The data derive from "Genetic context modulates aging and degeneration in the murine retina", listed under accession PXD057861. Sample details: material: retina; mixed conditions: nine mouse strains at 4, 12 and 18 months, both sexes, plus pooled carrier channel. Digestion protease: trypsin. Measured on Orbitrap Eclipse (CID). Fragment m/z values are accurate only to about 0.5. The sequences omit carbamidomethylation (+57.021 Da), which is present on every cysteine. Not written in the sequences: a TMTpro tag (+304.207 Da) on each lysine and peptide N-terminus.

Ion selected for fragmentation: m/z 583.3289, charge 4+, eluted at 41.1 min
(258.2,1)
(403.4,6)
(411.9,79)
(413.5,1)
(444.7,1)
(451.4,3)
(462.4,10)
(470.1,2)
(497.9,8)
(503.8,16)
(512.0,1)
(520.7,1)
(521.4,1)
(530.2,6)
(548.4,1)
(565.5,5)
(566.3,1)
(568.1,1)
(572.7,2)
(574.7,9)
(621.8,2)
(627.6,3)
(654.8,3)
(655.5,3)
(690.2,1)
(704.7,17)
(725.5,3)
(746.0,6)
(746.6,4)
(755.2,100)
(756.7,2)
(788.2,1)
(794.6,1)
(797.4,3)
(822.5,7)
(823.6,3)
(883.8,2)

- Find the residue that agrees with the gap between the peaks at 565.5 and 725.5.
  For a gap of 160.0, the match is cysteine (C) with carbamidomethylation, with residue mass 160.0.

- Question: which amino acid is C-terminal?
  Lysine, symbol K.

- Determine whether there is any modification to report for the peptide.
  No, none.

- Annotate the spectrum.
  y1 at 451.4, y2 at 565.5, y3 at 725.5, y4^2 at 411.9, y5^2 at 462.4, b10^2 at 704.7, b11^2 at 755.2, b11^3 at 503.8, y2 iso1 at 566.3

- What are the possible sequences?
  1. RELHGQSPVVTPCNK, probability 99%

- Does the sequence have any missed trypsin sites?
  Total missed: 1 (after R1).

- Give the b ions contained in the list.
  b10 and b11.